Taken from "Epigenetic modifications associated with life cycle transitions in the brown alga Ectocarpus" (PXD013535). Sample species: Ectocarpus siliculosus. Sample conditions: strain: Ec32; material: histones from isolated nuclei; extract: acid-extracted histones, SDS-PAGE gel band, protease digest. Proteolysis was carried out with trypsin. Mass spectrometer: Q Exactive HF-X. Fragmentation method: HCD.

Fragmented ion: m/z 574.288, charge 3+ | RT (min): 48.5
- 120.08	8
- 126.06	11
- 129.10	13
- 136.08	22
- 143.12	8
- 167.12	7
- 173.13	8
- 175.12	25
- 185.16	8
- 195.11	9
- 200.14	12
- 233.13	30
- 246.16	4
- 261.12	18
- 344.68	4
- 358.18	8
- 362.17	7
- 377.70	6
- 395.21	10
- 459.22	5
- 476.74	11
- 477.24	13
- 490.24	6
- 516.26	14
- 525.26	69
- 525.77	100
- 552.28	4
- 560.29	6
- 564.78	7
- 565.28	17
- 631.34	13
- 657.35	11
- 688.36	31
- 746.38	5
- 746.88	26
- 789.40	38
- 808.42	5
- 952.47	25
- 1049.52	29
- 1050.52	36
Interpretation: AVM(+15.99)GFKTESPPWAQR
Match probability: 90%
Modified residues: oxidation on M3 | Theoretical neutral mass: 1719.8403 Da | Matched intensity: 16% | Cleavages seen: 4 of 14 | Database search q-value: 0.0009
Peak identities:
- immonium F, 120.08
- a2, 143.12
- y1, 175.12
- y6^2+, 377.70
- y8-H2O^2+, 476.74
- y8-H2O^2+ 13C, 477.24
- y4, 560.29
- y5, 657.35
- y8-H2O, 952.47